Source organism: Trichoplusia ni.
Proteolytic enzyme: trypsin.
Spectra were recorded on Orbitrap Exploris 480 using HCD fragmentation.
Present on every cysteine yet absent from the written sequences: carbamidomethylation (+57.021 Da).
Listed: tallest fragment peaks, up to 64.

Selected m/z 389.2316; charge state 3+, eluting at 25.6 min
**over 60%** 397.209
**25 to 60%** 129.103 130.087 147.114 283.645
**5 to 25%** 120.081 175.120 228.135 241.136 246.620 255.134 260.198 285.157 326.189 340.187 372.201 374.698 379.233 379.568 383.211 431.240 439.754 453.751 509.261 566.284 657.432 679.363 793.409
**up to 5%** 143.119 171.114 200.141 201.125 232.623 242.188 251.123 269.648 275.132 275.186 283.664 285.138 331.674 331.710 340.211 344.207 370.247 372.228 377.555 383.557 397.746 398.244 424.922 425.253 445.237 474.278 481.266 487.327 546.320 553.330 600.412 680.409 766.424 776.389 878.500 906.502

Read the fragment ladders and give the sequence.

Given a precursor m/z of 389.2316 and a charge of 3+, the neutral mass equals 1164.673 Da.

The y-ion series, read from the C-terminus, with a start of 19.018 (water plus a proton):
y1 147.114: +128.096 = K
y2 260.198: +113.084 = L/I
y4 487.327: +227.129 = a gap (could be A + R, or L/I + N, or Q + V, in either order)
y5 600.412: +113.085 = L/I
y6 657.432: +57.020 = G
Last y -> MH+ (whole peptide): 508.25 = a gap (residues unknown)

The b-ion series, read from the N-terminus, with a start of 1.007 (one proton):
b(n) 372.201: +371.194 = a gap (residues unknown)
b(n) 509.261: +137.060 = H
b(n) 566.284: +57.023 = G
b(n) 679.363: +113.079 = L/I
b(n) 793.409: +114.046 = N
b(n) 906.502: +113.093 = L/I
Between the last b ion and the whole peptide (MH+ - H2O): 241.17 = a gap (could be K + L/I, in either order)

These singly charged ions give only part of the sequence: [371.194 Da]HGLNLLK. Mass does not tell L from I, so L stands for either.

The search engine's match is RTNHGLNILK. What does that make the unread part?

Gap 371.194 -> RTN (371.192)
The whole peptide comes to 1164.673 Da, against 1164.673 measured.

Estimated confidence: 0.99
Matched peaks: 147.11 = y1 +K; 260.20 = y2 +L; 487.33 = y4 +NI; 600.41 = y5 +L; 657.43 = y6 +G; 397.75 = y7(2+) +H; 372.20 = b3 +RTN; 509.26 = b4 +H; 255.13 = b4(2+); 566.28 = b5 +G; 283.65 = b5(2+); 679.36 = b6 +L; 340.19 = b6(2+); 793.41 = b7 +N; 397.21 = b7(2+); 906.50 = b8 +I; 453.75 = b8(2+); 129.10 = y1-18; 130.09 = y1-17; 242.19 = y2-18; 246.62 = b4-17(2+); 275.13 = b5-17(2+); 331.67 = b6-17(2+); 776.39 = b7-17; 445.24 = b8-17(2+); 344.21 = a3; 481.27 = a4; 878.50 = a8; 383.56 = precursor-17(3+); 143.12 = int(GL-28); 171.11 = int(GL); 200.14 = int(LN-28); 228.14 = int(LN); 285.16 = int(GLN); 398.24 = int(GLNI)